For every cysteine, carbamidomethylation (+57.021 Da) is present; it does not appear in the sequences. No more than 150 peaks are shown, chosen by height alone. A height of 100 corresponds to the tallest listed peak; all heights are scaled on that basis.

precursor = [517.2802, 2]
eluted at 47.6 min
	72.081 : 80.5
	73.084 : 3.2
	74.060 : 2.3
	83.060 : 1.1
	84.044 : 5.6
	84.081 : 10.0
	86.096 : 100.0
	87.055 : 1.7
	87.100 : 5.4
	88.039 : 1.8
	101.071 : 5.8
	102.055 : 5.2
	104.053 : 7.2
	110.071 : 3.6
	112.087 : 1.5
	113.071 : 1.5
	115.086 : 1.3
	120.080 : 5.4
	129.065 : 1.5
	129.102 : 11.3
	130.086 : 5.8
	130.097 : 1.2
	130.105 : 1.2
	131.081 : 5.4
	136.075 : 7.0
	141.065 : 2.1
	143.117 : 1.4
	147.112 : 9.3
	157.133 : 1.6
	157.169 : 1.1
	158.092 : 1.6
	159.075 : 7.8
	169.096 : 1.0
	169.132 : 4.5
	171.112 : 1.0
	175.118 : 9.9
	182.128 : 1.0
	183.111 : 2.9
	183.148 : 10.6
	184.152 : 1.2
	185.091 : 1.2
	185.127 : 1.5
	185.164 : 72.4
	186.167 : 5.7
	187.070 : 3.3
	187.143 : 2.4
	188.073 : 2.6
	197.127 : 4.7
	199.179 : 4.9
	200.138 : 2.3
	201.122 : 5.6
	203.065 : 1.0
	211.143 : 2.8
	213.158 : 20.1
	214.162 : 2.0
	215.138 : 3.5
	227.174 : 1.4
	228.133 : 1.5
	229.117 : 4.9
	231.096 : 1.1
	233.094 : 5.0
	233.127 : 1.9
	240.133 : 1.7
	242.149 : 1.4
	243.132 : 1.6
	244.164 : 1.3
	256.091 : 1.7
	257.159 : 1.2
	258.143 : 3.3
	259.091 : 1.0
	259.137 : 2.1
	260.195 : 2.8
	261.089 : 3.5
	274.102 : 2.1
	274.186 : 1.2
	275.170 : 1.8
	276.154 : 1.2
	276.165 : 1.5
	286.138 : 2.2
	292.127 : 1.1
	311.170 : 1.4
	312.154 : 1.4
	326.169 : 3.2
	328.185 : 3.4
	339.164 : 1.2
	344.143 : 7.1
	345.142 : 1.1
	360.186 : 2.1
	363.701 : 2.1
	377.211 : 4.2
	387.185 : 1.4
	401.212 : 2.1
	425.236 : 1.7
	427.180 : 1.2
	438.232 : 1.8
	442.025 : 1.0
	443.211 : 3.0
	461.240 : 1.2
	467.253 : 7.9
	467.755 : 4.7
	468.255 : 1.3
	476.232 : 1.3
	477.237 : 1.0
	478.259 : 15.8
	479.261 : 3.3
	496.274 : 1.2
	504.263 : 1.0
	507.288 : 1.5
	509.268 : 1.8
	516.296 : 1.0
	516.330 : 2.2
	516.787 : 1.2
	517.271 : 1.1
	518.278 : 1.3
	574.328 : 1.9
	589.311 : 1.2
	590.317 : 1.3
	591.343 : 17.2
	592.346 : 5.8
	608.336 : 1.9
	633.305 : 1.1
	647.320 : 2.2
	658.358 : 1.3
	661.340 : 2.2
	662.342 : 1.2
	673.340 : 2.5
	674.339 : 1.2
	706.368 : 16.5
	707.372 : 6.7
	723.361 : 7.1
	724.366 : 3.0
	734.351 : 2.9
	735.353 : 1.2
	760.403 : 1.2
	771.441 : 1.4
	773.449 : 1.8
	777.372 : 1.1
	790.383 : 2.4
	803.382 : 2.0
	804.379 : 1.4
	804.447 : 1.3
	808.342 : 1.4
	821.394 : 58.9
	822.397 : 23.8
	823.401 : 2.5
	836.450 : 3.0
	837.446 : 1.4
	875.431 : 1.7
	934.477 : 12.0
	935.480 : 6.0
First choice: VLDDLTTTR (high)
Formula: C43H76N12O17 | Calculated mass: 1032.5451 Da | Bonds covered: 8 of 8 | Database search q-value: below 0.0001 | Source protein: Keratin 97 (LOC115578798, A0A671TRP5) | Position in protein: 176-184 | Taxon: Sparus aurata | Precursor neutral mass: 1032.546 Da | Residues whose order the peaks leave open: none
Peak identities: 86.096 = imm. L/I; 72.081 = imm. V; 185.164 = a2; 821.394 = y7; 822.397 = y7 isotope; 213.158 = b2; 591.343 = y5; 706.368 = y6; 478.259 = y4; 934.477 = y8; 175.118 = y1; 344.143 = int LDD; 707.372 = y6 isotope; 935.480 = y8 isotope; 592.346 = y5 isotope; 186.167 = a2 isotope; 201.122 = int LD-CO; 87.100 = imm. L/I isotope; 229.117 = int LD; 197.127 = int LT-H2O; 377.211 = y3; 215.138 = int LT; 328.185 = b3; 479.261 = y4 isotope; 73.084 = imm. V isotope; 443.211 = b4; 823.401 = y7 2nd isotope; 187.143 = int LT-CO; 74.060 = imm. T; 259.137 = y2-NH3; 360.186 = y3-NH3; 803.382 = y7-H2O; 214.162 = b2 isotope; 88.039 = imm. D; 158.092 = y1-NH3; 112.087 = imm. R-NH3; 276.165 = y2; 804.379 = y7-H2O isotope

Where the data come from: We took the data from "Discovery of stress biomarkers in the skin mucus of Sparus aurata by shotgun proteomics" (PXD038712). Organism of origin: Sparus aurata. Sample details: material: skin mucus; treatment: repeated net-handling. Digestion: trypsin. Mass spectrometer: Q Exactive.